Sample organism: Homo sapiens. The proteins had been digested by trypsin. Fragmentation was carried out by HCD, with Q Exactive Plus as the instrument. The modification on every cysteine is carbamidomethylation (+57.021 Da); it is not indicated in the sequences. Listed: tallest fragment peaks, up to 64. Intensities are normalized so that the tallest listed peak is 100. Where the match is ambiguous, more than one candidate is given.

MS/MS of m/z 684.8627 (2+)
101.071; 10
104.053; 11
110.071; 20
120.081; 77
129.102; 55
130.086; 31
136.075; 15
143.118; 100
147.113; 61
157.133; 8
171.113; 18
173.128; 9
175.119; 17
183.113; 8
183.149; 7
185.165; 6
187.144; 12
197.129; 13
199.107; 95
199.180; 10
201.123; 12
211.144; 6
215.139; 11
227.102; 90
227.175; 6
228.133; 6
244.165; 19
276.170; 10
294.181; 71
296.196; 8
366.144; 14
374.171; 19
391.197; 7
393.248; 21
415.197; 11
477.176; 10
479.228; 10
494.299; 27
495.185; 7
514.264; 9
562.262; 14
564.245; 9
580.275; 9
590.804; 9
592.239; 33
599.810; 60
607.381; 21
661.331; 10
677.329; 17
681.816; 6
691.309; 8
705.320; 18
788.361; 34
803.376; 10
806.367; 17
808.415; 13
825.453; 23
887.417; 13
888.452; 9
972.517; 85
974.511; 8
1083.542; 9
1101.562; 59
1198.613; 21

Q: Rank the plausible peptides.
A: GIPEFW[Dioxidation]LTVFK
Assignment confidence: high

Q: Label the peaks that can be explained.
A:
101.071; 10 [unknown]
104.053; 11 [unknown]
110.071; 20 [unknown]
120.081; 77 [immonium F]
129.102; 55 [y1-H2O+]
130.086; 31 [y1-NH3+]
136.075; 15 [unknown]
143.118; 100 [a2+]
147.113; 61 [y1+]
157.133; 8 [unknown]
171.113; 18 [b2+]
173.128; 9 [int(TV-CO)]
175.119; 17 [unknown]
183.113; 8 [int(TV-H2O)]
183.149; 7 [int(IP-CO)]
185.165; 6 [unknown]
187.144; 12 [int(LT-CO)]
197.129; 13 [int(LT-H2O)]
199.107; 95 [int(PE-CO)]
199.180; 10 [unknown]
201.123; 12 [int(TV)]
211.144; 6 [int(IP)]
215.139; 11 [int(LT)]
227.102; 90 [int(PE)]
227.175; 6 [unknown]
228.133; 6 [unknown]
244.165; 19 [unknown]
276.170; 10 [y2-H2O+]
294.181; 71 [y2+]
296.196; 8 [unknown]
366.144; 14 [int(FW[Dioxidation])]
374.171; 19 [int(PEF)]
391.197; 7 [unknown]
393.248; 21 [y3+]
415.197; 11 [unknown]
477.176; 10 [int(EFW[Dioxidation]-H2O)]
479.228; 10 [int(FW[Dioxidation]L)]
494.299; 27 [y4+]
495.185; 7 [int(EFW[Dioxidation])]
514.264; 9 [unknown]
562.262; 14 [unknown]
564.245; 9 [unknown]
580.275; 9 [int(FW[Dioxidation]LT)]
590.804; 9 [y9-H2O++]
592.239; 33 [int(PEFW[Dioxidation])]
599.810; 60 [y9++]
607.381; 21 [y5+]
661.331; 10 [unknown]
677.329; 17 [unknown]
681.816; 6 [unknown]
691.309; 8 [unknown]
705.320; 18 [int(PEFW[Dioxidation]L)]
788.361; 34 [unknown]
803.376; 10 [unknown]
806.367; 17 [int(PEFW[Dioxidation]LT)]
808.415; 13 [unknown]
825.453; 23 [y6+]
887.417; 13 [unknown]
888.452; 9 [unknown]
972.517; 85 [y7+]
974.511; 8 [unknown]
1083.542; 9 [y8-H2O+]
1101.562; 59 [y8+]
1198.613; 21 [y9+]

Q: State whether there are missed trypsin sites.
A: The peptide contains none.

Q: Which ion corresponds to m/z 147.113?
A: mz=147.113; ion=y1+; description=the last residue (K), charge 1+